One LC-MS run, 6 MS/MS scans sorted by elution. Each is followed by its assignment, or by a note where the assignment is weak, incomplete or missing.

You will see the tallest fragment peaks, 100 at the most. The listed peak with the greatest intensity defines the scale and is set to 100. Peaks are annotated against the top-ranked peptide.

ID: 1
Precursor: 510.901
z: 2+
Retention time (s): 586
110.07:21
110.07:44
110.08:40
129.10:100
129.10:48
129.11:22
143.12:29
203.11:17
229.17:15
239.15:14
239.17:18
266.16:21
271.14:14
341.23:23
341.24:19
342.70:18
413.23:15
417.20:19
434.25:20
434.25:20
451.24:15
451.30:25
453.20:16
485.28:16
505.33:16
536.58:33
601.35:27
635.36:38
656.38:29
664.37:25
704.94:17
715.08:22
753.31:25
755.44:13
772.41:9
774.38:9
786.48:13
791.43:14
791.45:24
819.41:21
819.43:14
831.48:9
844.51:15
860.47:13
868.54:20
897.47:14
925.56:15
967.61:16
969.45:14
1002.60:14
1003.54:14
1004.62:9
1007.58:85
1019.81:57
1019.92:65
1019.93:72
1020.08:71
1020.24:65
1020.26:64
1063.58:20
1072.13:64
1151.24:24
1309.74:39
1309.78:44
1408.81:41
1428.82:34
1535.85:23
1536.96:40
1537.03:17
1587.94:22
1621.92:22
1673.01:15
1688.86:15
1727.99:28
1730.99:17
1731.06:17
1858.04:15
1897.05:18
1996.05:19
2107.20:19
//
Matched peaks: -
Plausible peptides: not identified
Neutral mass: 1019.787 Da

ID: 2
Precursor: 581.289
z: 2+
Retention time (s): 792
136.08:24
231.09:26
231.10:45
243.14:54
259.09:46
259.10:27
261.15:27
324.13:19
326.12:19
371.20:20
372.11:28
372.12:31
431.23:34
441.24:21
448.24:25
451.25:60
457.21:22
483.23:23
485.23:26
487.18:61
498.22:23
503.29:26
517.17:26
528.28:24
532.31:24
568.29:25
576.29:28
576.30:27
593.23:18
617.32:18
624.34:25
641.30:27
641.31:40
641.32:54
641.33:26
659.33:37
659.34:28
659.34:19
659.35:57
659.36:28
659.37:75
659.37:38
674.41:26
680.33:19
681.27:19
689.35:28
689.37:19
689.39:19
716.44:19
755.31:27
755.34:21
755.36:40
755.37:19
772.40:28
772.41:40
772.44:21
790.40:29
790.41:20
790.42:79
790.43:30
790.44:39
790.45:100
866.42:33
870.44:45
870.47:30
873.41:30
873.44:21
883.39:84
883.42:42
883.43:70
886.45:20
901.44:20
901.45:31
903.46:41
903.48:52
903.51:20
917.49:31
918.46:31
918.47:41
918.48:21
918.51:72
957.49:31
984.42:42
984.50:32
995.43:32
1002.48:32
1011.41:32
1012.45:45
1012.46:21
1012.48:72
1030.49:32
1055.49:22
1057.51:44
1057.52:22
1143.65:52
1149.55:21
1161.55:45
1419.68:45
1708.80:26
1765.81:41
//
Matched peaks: 790.42 = y6+, 451.25 = y7-NH3++, 870.44 = b7+, 772.41 = y6-H2O+, 1030.49 = y8-NH3+, 957.49 = b8+, 901.45 = y7-NH3+, 576.29 = y4+, 448.24 = y3+, 568.29 = b5-H2O+, 918.48 = y7+, 689.37 = y5+
Plausible peptides:
- NEQTLQRSW	fairly high
Protein: Serine/threonine/tyrosine-interacting-like protein 1 (STYXL1, Q9Y6J8)
Neutral mass: 1160.563 Da
Probable second peptide in the scan: EEMIRNQEL (2+, m/z 581.28): 259.09 = b2+, 659.33 = b5+, 659.35 = y5+, 772.44 = y6+, 903.48 = y7+

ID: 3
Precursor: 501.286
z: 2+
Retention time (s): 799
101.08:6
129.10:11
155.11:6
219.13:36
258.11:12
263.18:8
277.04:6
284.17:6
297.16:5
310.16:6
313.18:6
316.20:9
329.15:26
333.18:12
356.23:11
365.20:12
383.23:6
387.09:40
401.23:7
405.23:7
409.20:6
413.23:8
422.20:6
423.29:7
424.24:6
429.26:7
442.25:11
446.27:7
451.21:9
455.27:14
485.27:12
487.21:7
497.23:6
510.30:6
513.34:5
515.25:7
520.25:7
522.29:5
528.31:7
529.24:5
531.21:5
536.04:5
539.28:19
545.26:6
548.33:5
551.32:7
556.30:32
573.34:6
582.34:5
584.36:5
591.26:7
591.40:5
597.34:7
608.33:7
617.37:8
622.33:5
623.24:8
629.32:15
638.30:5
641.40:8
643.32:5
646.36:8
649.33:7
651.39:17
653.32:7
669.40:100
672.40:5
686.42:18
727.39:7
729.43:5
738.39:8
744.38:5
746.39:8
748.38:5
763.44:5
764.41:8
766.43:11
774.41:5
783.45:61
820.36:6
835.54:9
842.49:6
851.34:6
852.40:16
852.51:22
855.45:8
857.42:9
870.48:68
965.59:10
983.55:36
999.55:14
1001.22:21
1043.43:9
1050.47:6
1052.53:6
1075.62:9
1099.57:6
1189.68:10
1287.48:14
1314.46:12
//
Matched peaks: 669.40 = b6+, 870.48 = b8+, 783.45 = b7+, 219.13 = y2+, 556.30 = b5+, 329.15 = QEA internal, 539.28 = b5-NH3+, 651.39 = b6-H2O+, 629.32 = y6-NH3+, 333.18 = y3+, 485.27 = b4+, 356.23 = b3+, 766.43 = b7-NH3+, 855.45 = y8-H2O+, 646.36 = y6+, 528.31 = a5+, 446.27 = y4+, 429.26 = y4-NH3+, 383.23 = b7-H2O++, 774.41 = y7+
Plausible peptides:
- KVQEAINSL	fairly high
Protein: Translation initiation factor eIF2 assembly protein (CDC123, O75794)
Neutral mass: 1000.557 Da

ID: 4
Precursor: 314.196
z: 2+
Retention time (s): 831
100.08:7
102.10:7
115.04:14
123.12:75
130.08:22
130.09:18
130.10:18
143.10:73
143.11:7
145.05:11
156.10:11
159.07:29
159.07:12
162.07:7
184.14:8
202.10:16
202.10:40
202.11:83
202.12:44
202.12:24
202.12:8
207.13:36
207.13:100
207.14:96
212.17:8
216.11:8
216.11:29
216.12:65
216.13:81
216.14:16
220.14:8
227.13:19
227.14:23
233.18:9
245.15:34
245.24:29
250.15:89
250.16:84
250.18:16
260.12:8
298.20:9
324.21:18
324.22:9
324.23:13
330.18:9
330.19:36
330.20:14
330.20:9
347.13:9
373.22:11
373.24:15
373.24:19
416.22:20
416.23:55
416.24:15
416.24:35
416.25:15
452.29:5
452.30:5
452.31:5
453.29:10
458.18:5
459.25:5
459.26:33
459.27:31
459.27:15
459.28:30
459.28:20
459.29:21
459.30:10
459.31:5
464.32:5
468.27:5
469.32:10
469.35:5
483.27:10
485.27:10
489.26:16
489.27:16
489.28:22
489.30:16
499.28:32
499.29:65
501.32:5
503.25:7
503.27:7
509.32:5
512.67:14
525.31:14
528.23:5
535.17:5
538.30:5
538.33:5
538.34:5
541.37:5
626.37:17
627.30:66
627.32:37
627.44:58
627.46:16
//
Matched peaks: -
Plausible peptides: no peptide assigned
Neutral mass: 626.377 Da

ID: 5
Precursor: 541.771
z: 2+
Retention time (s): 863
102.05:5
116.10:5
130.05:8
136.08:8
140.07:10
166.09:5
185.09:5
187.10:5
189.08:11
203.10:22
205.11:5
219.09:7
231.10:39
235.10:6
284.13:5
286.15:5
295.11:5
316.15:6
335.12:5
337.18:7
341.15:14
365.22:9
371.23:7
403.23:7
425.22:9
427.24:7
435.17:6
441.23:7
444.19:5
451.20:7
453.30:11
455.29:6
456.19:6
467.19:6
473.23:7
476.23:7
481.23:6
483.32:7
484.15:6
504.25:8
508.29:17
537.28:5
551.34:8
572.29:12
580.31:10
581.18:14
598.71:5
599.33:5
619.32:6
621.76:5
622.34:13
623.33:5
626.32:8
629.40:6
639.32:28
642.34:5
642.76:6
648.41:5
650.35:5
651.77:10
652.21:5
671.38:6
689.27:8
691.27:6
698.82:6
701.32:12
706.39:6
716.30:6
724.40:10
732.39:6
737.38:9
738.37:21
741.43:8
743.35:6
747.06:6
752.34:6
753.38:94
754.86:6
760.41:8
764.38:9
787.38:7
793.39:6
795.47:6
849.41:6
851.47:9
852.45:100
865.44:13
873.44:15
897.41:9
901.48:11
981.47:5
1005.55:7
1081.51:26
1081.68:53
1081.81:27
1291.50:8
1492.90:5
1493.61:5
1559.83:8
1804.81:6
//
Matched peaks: 852.45 = y7+, 753.38 = y6+, 231.10 = b2+, 639.32 = y5+, 203.10 = a2+, 508.29 = y4+, 901.48 = b8+, 136.08 = imm Y, 473.23 = NMAR internal, 102.05 = imm E, 981.47 = y8+
Plausible peptides:
- TEVNMARVY	fairly high
Protein: Prefoldin subunit 3 (VBP1, P61758)
Neutral mass: 1081.527 Da

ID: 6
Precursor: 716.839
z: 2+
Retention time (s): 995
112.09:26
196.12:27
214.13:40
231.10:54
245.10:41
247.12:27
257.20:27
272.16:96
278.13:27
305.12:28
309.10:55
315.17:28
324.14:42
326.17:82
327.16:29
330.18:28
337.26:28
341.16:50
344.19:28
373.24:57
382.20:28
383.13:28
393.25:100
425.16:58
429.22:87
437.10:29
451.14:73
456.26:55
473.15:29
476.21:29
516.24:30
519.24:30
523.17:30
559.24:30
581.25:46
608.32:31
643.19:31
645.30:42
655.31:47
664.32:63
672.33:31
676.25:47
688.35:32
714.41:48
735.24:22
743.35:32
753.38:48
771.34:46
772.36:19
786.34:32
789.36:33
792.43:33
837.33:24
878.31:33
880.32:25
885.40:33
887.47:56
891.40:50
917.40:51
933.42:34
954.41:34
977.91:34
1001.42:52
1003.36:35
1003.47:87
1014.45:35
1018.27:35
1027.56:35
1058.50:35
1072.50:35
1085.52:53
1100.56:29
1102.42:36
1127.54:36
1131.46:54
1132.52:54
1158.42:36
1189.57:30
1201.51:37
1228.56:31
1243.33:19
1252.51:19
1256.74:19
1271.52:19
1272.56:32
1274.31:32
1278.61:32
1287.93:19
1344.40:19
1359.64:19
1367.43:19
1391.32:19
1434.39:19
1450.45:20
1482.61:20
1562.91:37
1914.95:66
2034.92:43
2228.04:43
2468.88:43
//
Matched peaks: -
Plausible peptides: unassigned
Neutral mass: 1431.663 Da

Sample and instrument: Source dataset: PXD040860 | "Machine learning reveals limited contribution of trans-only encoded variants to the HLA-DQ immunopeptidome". Sample organism: Homo sapiens. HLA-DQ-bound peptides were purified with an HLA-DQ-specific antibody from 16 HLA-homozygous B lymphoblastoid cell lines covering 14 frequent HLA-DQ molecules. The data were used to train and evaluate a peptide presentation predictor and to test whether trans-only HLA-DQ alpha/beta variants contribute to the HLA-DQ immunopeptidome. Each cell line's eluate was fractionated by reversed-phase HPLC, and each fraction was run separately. Sample details: run type: fraction series; strain: IHW09063; material: HLA-homozygous B lymphoblastoid cells; medium: RPMI with 15% fetal bovine serum and sodium pyruvate; extract: HLA-DQ-bound peptides (SPVL3 antibody affinity eluate); fraction: RP-HPLC fraction 18. Peptides analyzed as is, no protease digest. Acquisition was done on TripleTOF 5600.